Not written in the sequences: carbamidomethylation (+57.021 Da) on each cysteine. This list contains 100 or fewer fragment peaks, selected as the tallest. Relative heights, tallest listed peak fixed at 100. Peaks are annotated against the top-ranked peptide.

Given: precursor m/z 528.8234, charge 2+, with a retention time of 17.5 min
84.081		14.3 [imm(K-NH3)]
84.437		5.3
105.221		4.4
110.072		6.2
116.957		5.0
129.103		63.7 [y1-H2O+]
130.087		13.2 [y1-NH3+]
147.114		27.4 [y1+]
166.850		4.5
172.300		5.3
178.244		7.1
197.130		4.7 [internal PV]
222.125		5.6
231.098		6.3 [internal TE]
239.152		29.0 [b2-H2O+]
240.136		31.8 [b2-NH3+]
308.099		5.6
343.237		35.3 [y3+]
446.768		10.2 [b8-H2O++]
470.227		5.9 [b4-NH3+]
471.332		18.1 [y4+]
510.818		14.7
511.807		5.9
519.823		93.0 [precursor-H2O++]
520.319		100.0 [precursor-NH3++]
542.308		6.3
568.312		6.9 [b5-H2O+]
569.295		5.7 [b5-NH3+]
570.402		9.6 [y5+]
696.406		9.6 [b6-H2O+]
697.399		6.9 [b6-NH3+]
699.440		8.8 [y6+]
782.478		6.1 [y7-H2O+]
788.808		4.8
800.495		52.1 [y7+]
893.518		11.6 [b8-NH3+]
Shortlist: {"QKTEVKPVK": 0.99}
Elemental formula: C47H85N13O14; Error: -1.6 ppm; Backbone bonds with an ion: 6 of 8; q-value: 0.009

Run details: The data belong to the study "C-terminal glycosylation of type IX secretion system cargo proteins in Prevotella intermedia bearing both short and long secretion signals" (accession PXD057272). The sample derives from Prevotella intermedia ATCC 25611 = DSM 20706. Recorded for this sample: strain: ATCC 25611; medium: brain-heart infusion and tryptic soy broth with hemin, vitamin K and cysteine; time: 24 h growth. The peptides come from proteins digested with trypsin. The instrument used was Orbitrap Fusion Lumos.